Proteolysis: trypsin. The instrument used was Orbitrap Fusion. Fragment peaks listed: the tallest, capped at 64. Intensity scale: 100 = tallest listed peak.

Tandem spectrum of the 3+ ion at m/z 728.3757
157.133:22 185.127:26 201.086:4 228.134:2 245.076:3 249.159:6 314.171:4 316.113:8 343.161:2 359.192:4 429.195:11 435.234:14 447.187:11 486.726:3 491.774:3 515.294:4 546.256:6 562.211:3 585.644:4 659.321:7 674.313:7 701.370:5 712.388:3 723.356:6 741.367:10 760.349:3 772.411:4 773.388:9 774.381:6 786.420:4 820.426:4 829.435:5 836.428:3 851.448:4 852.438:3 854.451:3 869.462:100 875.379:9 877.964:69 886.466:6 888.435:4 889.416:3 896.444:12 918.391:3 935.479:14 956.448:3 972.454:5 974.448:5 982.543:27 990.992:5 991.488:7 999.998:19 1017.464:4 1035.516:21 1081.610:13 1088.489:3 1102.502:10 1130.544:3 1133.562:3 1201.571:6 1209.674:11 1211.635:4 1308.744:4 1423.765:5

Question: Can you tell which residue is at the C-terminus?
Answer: Lysine, i.e. K.

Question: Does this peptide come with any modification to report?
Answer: No, there is none to report.

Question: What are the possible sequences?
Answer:
* IAEDPSFDVQVLPAWRPDK (confidence 0.99)

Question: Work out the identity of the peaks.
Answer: [(869.462, "y7"), (877.964, "y15^2"), (982.543, "y8"), (185.127, "b2"), (157.133, "a2"), (1035.516, "y18^2"), (999.998, "y17^2"), (935.479, "y16^2"), (435.234, "y7^2"), (1081.610, "y9"), (1209.674, "y10"), (429.195, "b4"), (447.187, "internal DPSF"), (1102.502, "b10"), (875.379, "b8"), (316.113, "internal AED"), (991.488, "y17-NH3^2"), (674.313, "internal PSFDVQ"), (1201.571, "b11"), (723.356, "internal PAWRPD"), (546.256, "internal PSFDV"), (701.370, "y5"), (829.435, "y14^2"), (1423.765, "y12"), (990.992, "y17-H2O^2"), (974.448, "b9"), (314.171, "b3"), (515.294, "y4"), (1308.744, "y11"), (820.426, "y14-H2O^2"), (201.086, "internal AE"), (772.411, "y6"), (359.192, "y3"), (851.448, "y7-H2O"), (712.388, "y12^2"), (491.774, "y8^2"), (852.438, "y7-NH3"), (760.349, "b7"), (245.076, "internal ED"), (228.134, "internal VQ"), (343.161, "internal DVQ")]